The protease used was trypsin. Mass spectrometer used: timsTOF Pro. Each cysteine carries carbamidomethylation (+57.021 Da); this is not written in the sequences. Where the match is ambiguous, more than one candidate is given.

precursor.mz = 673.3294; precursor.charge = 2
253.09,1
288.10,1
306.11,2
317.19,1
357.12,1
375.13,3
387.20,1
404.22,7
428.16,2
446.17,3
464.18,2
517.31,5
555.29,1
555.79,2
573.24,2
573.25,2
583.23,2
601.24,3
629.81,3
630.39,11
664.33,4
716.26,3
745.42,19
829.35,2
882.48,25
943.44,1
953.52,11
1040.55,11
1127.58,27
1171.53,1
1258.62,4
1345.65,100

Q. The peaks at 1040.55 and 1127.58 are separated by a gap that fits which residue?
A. They sit 87.03 apart, and that matches serine (S) (residue mass 87.03).

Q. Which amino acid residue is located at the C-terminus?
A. R (arginine).

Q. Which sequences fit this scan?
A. SMSSAHDLLSAAR
Probability: 99%

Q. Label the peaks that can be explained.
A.
y3 317.19
y4 404.22
y5 517.31
y6 630.39
y7 745.42
y8 882.48
y9 953.52
y10 1040.55
y11 1127.58
y12 1258.62
y12++ 629.81
b3 306.11
b5 464.18
b6 601.24
b7 716.26
b8 829.35
b12 1171.53
y4-NH3 387.20
y11-H2O++ 555.29
b3-H2O 288.10
b4-H2O 375.13
b5-H2O 446.17
b6-H2O 583.23
a6 573.25
parent-H2O++ 664.33
parent 1345.65
HD internal 253.09

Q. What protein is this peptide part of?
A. histidine kinase (CCNA_03675, A0A0H3CCT3), residues 321 to 333.

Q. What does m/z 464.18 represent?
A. At m/z 464.18: b5, corresponding to the first 5 residues (SMSSA), charge 1+.

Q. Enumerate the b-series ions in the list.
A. b3, b5, b6, b7, b8 and b12.

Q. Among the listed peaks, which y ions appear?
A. y3, y4, y5, y6, y7, y8, y9, y10, y11 and y12.